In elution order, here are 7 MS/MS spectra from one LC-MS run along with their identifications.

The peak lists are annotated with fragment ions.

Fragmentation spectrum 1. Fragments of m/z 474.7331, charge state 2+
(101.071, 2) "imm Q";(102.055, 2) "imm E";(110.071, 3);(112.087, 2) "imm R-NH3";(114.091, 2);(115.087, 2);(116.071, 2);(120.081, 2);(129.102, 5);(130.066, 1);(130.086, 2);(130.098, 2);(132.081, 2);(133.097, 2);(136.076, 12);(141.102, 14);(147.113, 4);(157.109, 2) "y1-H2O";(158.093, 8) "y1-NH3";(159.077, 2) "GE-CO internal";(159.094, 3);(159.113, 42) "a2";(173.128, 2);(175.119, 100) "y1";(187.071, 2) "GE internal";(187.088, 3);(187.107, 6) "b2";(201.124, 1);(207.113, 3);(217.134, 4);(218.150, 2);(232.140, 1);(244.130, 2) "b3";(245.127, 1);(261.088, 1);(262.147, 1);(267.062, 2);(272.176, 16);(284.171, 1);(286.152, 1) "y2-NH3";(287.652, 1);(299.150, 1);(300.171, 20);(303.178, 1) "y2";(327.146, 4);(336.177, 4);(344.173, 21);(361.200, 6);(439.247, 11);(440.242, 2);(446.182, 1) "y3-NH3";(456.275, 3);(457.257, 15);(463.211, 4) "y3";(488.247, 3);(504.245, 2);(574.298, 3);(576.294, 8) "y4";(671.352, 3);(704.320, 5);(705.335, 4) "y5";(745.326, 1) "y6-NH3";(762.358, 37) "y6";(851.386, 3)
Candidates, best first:
1. SVGELC(cam)QR | confident
Chemical formula: C37H65N13O14S

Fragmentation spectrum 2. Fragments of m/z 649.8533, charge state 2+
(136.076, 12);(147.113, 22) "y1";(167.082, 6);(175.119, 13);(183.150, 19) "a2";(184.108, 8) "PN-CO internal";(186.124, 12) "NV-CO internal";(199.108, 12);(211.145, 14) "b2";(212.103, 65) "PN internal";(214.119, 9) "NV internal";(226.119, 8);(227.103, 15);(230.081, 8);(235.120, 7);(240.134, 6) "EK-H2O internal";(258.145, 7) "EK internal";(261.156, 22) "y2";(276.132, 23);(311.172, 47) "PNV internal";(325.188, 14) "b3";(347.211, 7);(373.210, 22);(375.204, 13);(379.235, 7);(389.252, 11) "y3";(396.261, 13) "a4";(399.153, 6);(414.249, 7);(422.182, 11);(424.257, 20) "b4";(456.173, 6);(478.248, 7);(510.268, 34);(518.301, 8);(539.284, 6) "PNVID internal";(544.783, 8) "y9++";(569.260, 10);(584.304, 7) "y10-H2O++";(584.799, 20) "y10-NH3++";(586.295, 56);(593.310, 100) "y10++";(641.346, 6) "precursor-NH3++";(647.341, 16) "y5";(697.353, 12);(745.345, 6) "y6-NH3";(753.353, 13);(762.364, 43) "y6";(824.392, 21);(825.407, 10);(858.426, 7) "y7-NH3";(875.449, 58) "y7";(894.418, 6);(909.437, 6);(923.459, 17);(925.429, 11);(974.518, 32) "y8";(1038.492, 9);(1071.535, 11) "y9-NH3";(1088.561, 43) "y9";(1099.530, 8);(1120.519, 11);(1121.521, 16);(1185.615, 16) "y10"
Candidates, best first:
1. IPNVIDEEKNK | confident
Chemical formula: C56H95N15O20
Further peaks fit a co-eluting peptide: KPEDNLKPEGDFTTPEK [z=3] - y3 at 373.210 | b6 at 697.353 | y8 at 894.418 | y10 at 1120.519

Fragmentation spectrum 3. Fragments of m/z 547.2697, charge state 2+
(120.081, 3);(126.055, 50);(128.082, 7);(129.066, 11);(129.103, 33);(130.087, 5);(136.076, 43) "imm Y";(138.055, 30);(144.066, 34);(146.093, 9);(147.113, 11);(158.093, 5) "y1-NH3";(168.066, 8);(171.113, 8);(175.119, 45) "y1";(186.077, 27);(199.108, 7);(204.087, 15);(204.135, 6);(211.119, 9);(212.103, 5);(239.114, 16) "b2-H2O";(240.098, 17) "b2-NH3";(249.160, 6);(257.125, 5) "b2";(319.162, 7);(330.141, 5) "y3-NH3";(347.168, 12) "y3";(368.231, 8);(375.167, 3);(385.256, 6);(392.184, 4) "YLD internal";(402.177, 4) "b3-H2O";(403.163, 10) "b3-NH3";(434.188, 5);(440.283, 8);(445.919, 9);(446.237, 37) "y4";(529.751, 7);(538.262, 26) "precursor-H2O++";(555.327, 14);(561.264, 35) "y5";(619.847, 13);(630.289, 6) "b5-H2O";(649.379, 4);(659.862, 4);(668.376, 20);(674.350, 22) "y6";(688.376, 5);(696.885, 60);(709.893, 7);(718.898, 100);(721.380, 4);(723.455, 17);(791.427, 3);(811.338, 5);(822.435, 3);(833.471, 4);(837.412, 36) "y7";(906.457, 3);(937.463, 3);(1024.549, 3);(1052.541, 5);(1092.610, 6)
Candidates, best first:
1. QQYLDVGDR | confident
Chemical formula: C46H72N14O17

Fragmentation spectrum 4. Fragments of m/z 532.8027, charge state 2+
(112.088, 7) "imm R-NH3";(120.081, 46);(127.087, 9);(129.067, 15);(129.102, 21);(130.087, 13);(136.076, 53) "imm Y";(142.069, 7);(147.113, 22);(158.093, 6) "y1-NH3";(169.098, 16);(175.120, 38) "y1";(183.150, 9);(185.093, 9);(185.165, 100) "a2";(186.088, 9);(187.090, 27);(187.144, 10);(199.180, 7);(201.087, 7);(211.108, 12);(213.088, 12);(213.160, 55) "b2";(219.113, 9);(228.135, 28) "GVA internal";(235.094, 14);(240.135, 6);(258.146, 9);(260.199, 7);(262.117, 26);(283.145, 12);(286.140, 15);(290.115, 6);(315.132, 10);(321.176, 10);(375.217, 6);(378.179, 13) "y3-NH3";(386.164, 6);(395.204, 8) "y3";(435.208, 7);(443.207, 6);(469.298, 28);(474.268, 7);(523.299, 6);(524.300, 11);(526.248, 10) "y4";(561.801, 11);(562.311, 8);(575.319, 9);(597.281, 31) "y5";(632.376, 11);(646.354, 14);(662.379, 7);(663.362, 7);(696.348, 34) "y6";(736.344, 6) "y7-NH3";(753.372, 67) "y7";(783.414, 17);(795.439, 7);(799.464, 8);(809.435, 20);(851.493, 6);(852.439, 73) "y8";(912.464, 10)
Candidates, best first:
1. LVVGVAMYGR | confident
Chemical formula: C48H81N13O12S
Further peaks fit a co-eluting peptide: MMPDPLEHATGLER [z=3] - y4 at 474.268 | y5 at 575.319 | y6 at 646.354 | y7 at 783.414

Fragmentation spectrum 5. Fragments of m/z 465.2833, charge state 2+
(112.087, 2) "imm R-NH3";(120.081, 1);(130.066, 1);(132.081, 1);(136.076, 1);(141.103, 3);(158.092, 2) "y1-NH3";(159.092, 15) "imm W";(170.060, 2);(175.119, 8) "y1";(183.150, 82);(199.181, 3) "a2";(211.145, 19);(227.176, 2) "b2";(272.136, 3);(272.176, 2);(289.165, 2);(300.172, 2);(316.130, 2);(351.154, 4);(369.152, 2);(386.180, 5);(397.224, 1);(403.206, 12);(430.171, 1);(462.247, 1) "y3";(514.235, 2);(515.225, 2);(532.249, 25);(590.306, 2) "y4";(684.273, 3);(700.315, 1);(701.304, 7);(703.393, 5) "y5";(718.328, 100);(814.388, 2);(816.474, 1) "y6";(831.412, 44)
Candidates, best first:
1. LLLQWTR | probable
Chemical formula: C44H72N12O10

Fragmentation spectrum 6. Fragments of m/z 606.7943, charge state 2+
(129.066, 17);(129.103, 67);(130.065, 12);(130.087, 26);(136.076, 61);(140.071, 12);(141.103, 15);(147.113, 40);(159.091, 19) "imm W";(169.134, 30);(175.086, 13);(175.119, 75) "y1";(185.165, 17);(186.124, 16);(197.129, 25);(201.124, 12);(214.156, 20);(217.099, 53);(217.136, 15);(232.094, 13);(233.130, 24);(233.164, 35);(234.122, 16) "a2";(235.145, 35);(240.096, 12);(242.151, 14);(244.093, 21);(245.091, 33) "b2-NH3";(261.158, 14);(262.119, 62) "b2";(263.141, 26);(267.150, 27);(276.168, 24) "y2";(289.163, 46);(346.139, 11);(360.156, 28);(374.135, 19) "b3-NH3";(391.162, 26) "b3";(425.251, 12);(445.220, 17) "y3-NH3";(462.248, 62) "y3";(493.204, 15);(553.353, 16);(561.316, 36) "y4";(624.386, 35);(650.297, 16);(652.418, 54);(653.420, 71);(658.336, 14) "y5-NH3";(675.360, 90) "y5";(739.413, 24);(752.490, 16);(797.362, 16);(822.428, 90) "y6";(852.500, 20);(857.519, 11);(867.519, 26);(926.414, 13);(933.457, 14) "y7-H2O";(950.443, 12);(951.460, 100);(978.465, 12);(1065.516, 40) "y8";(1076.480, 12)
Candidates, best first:
1. FNEFNVWTR | confident
Chemical formula: C57H77N15O15

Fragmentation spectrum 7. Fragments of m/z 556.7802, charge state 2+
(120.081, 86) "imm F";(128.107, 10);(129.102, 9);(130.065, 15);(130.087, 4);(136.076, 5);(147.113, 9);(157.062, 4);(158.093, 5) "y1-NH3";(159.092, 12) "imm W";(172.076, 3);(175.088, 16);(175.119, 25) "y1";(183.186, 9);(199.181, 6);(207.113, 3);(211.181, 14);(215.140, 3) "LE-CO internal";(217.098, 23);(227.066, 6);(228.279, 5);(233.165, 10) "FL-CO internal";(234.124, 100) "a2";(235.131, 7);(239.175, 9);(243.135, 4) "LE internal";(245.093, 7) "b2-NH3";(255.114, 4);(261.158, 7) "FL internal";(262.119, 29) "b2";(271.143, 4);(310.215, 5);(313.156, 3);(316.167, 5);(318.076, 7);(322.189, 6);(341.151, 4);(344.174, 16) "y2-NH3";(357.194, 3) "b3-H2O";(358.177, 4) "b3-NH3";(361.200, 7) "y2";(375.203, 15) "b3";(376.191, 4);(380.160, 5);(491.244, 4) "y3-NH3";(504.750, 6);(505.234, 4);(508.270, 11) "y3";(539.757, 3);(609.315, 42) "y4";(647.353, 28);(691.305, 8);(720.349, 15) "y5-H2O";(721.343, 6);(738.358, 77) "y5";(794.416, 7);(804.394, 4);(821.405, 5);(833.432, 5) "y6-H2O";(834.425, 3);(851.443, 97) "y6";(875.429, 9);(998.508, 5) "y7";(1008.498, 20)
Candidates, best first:
1. NFLETFWR | confident
Chemical formula: C54H73N13O13

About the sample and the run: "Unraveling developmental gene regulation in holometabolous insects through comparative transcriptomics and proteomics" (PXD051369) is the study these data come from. Biological source: Bombyx mori. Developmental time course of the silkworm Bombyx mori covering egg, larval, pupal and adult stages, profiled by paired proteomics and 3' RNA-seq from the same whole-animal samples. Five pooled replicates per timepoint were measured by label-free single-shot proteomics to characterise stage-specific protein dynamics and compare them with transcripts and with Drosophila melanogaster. Experimental condition: material: whole animal; time: pupa, day 3 post-pupation; stage: pupa. Cleavage enzyme: trypsin. Note that the data were acquired on Orbitrap Exploris 480 with HCD fragmentation.